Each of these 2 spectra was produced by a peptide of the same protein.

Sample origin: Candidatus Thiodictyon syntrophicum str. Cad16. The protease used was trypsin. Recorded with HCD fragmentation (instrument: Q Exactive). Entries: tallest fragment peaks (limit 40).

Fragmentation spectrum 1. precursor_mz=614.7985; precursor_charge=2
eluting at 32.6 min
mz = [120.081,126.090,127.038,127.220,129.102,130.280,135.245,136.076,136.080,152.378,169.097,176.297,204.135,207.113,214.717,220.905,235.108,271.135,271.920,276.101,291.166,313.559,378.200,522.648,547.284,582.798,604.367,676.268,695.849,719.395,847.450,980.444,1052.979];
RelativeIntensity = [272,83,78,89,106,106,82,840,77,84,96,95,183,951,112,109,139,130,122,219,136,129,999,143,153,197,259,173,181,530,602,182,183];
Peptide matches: {"AYM(+15.99)QDLISSGK": 0.99}
Interpreted peaks:
204.135 y2
291.166 y3
378.200 y4
604.367 y6
719.395 y7
847.450 y8
235.108 b2
129.102 y1-H2O
207.113 a2
582.798 p-CH4SO(2+)
276.101 internal M(+15.99)Q
136.076 imm Y

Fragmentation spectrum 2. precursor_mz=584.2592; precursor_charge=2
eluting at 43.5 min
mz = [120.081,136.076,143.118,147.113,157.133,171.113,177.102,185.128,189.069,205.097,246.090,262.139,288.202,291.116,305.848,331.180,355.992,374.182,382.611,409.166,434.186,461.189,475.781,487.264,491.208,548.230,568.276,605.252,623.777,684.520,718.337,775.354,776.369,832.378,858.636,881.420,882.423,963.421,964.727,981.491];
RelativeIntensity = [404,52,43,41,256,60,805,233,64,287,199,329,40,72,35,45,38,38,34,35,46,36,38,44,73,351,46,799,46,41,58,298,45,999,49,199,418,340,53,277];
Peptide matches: {"GFMGGLGGGGDDK": 0.99}
Interpreted peaks:
147.113 y1
262.139 y2
434.186 y4
491.208 y5
548.230 y6
605.252 y7
718.337 y8
775.354 y9
832.378 y10
963.421 y11
205.097 b2
177.102 a2
143.118 internal GL-CO
171.113 internal GL
189.069 internal MG
246.090 internal MGG
120.081 imm F

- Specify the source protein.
  Poly(3-hydroxyalkanoate) polymerase subunit PhaE (THSYN_06905, A0A2K8UGH2).

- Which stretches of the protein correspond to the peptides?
  GFMGGLGGGGDDK (94-106), AYMQDLISSGK (204-214).

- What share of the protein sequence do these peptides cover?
  Together they cover 24 out of 355 residues (7%).